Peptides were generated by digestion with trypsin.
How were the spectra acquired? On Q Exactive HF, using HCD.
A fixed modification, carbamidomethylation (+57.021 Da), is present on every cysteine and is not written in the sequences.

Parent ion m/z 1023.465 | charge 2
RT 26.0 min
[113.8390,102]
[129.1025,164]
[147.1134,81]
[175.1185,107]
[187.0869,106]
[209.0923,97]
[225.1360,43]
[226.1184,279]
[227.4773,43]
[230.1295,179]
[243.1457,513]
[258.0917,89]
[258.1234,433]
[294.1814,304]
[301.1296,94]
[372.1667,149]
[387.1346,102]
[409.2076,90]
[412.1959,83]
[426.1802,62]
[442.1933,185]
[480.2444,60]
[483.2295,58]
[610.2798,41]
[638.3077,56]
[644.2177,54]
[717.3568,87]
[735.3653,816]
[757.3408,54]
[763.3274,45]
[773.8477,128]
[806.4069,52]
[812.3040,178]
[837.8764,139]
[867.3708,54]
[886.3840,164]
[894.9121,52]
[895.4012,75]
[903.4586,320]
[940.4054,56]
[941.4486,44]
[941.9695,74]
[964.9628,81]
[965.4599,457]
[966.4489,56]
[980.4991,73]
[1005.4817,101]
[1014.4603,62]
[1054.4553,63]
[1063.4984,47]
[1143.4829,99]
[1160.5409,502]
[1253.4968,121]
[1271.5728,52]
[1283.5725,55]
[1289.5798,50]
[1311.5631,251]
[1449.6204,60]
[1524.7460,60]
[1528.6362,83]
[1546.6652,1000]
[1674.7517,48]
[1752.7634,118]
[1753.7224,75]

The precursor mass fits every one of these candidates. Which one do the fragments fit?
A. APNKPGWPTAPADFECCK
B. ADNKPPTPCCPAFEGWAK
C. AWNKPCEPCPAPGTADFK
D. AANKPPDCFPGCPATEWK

Choose C, AWNKPCEPCPAPGTADFK.

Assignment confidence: 99%
Peaks accounted for:
y1-H2O	129.1025
y1	147.1134
internal-APG	226.1184
a2	230.1295
internal-NK	243.1457
internal-PC	258.0917
b2	258.1234
y2	294.1814
internal-WN	301.1296
b3	372.1667
internal-PCE	387.1346
y3	409.2076
internal-PCPA	426.1802
internal-PGTAD	442.1933
y4	480.2444
b4-NH3	483.2295
y6	638.3077
internal-PCEPC	644.2177
y7-H2O	717.3568
y7	735.3653
b6	757.3408
y14++	773.8477
y8	806.4069
y15++	837.8764
b7	886.3840
y16++	894.9121
y9	903.4586
p-H2O++	1014.4603
y10	1063.4984
b9	1143.4829
y11	1160.5409
y12-H2O	1271.5728
a11	1283.5725
y12	1289.5798
b11	1311.5631
y13	1449.6204
y14-H2O	1528.6362
y14	1546.6652
y15	1674.7517
b16	1752.7634